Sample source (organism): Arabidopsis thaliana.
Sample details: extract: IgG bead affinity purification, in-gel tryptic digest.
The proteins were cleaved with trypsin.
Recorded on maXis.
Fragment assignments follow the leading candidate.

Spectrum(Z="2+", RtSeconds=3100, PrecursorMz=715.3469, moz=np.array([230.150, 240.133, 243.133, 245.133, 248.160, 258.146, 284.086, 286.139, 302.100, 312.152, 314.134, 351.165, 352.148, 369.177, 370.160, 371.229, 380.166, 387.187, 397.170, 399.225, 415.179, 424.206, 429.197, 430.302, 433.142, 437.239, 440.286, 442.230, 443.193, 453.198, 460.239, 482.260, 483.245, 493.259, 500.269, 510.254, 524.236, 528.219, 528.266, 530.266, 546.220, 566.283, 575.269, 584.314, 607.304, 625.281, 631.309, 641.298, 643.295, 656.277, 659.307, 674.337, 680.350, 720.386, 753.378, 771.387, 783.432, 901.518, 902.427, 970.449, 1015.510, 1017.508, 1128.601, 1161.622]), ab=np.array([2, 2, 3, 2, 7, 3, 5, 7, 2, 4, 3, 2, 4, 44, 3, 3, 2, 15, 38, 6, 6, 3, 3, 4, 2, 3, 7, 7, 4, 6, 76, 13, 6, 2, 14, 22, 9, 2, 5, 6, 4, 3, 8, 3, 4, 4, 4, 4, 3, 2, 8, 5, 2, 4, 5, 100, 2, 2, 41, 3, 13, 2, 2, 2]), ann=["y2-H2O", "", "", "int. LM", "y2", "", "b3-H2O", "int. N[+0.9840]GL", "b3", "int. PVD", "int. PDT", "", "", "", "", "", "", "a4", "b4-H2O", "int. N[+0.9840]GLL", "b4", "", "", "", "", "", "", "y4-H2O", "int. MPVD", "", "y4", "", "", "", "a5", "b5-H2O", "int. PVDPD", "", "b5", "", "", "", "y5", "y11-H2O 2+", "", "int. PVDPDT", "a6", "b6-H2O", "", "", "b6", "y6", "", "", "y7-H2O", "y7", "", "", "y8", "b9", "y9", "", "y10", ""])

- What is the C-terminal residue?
  Lysine, K.

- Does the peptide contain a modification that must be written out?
  The answer is yes: deamidation on N2.

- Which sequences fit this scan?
  * EN[+0.9840]GLLMPVDPDTK [high]

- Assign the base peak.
  The peak at m/z 771.387 is assigned to y7, which represents the last 7 residues (PVDPDTK), charge 1+.

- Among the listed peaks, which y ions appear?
  y2, y4, y5, y6, y7, y8, y9 and y10.

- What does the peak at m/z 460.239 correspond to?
  m/z 460.239: y4, the last 4 residues (PDTK), charge 1+.